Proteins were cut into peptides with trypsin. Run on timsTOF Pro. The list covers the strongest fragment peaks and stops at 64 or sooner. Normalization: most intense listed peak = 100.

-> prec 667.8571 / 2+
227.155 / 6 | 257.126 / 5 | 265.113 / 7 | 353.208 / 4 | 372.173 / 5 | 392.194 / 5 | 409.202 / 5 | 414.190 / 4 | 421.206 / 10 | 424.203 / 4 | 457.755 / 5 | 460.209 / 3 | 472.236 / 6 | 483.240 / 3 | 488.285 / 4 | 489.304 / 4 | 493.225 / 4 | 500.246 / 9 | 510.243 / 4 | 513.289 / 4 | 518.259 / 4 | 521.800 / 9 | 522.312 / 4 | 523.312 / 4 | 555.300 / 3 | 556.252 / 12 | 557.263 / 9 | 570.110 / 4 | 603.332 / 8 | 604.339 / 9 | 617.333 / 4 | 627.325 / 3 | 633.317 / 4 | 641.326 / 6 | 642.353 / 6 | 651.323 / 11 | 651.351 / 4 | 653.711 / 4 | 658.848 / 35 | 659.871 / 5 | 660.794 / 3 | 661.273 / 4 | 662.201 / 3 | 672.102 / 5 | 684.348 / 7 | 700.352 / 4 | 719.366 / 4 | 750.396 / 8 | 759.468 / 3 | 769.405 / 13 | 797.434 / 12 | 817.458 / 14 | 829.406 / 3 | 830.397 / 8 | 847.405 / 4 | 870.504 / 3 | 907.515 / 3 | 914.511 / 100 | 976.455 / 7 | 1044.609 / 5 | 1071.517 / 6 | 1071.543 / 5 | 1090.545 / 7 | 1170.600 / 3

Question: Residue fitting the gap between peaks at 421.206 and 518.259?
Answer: With a residue mass of 97.053, proline (P) matches the gap of 97.053.

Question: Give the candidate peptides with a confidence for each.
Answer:
- EYKPTVEEIVK (0.99)

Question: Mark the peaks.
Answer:
y5 617.333
y7 817.458
y8 914.511
y8++ 457.755
y9++ 521.800
y10++ 603.332
b3 421.206
b4 518.259
b7 847.405
b7++ 424.203
b8 976.455
y9-NH3++ 513.289
b4-H2O 500.246
b6-H2O 700.352
b7-H2O 829.406
b7-NH3 830.397
b9-H2O 1071.543
b10-H2O 1170.600
a2 265.113
precursor-H2O++ 658.848
EEI internal 372.173
PTVEE internal 556.252

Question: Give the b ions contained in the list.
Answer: b3, b4, b7 and b8.

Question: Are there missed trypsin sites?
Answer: No missed cleavages.

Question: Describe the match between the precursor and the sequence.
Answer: Since the calculated m/z is 667.8637, the error works out to -9.9 ppm.